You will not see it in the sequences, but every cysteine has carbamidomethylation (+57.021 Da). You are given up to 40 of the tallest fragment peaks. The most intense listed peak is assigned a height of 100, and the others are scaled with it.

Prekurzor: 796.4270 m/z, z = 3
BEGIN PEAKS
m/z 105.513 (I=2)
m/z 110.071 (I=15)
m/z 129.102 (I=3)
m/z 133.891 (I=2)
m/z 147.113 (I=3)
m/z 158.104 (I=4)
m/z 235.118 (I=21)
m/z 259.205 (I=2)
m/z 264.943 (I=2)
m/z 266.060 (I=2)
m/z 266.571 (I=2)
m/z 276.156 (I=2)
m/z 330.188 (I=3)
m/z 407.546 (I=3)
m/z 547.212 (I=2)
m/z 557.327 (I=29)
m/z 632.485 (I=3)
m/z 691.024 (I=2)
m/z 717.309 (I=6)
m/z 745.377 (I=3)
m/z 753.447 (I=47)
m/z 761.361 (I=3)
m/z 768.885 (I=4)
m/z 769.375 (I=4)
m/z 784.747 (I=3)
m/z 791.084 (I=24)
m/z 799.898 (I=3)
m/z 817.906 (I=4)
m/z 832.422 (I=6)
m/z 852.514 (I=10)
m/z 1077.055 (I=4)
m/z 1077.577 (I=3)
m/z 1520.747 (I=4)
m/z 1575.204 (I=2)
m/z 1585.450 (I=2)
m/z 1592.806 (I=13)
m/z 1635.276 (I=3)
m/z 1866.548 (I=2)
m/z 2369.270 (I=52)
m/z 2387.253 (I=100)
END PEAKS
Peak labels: 147.113 is y1 +K; 276.156 is y2 +E; 557.327 is y5 +PLA; 753.447 is y7 +PV; 852.514 is y8 +V; 235.118 is b2 +HP; 817.906 is b14++; 129.102 is y1-H2O; 330.188 is b3-H2O; 2387.253 is parent; 547.212 is int(KECE); 110.071 is imm H
Suggested sequence: HPLTQELKECEGIVPVPLAEK (very likely, 90%)
Mods: only the fixed ones; Molecular formula: C106H175N27O33S; Bonds covered: 6 of 20; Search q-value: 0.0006; Precursor neutral mass: 2386.259 Da; Residues the ladder does not order: H1-P2, L3-I13, P15-V16, P17-A19

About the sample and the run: The origin of the sample is Homo sapiens. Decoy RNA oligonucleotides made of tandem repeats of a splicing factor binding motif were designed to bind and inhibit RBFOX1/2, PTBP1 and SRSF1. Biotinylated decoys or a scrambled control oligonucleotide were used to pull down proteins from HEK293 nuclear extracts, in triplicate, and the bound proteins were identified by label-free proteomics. Cleavage enzyme: trypsin. The peptides were measured on Q Exactive. Charge deconvolution was applied to those fragments whose charge was readable.